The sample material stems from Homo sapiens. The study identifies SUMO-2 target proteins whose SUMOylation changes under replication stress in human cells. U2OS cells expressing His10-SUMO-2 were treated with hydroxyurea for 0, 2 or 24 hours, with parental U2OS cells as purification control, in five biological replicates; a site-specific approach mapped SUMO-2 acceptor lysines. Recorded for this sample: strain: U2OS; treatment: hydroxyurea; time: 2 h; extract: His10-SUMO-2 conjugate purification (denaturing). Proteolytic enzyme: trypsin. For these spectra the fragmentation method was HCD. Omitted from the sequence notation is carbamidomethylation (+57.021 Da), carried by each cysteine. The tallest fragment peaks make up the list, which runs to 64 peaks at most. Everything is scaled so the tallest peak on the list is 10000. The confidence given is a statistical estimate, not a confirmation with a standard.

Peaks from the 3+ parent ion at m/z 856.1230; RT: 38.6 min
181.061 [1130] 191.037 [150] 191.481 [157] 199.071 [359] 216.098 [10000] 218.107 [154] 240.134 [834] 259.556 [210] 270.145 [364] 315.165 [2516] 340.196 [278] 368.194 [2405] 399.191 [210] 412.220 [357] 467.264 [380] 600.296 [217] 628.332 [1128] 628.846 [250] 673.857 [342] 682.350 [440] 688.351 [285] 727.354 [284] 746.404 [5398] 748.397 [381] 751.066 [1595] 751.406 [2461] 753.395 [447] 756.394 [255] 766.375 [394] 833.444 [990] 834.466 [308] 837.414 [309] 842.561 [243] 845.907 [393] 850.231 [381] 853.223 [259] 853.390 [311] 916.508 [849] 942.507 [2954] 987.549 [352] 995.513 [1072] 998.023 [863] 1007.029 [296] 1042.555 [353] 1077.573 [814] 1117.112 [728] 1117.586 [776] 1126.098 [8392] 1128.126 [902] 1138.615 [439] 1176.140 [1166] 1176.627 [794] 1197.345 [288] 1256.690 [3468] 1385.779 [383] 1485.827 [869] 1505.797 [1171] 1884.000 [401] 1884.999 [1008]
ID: SQVPAAQPTAETKPATAAVPTSQSVK picked at isotope +1 (prob. 90%)
Calculated mass: 2564.3446 Da; Bond coverage: 9 of 25; From protein: Zinc fingers and homeoboxes protein 1 (ZHX1, Q9UKY1); Location: 429-454; Measured neutral mass: 2565.347 Da (M+1 peak); Order taken from the database: S1-Q2, A5-Q7, P8-E11, T12-K13, P14-T16, A18-V19, P20-K26
Fragment assignments:
216.098 b2
1126.098 y23^2
746.404 y7
1256.690 y13
942.507 y19^2
315.165 b3
751.406 y23^3+i
368.194 internal PAAQ
751.066 y23^3
628.332 internal PTAETK
1884.999 y19+i
1485.827 y15
998.023 y20-NH3^2
916.508 y9
240.134 internal PAA
1077.573 y22^2
1117.586 y23-NH3^2
682.350 b7
1884.000 y19
270.145 internal PTA
199.071 b2-NH3
412.220 b4
987.549 y10
628.846 y13^2
600.296 internal PTSQSV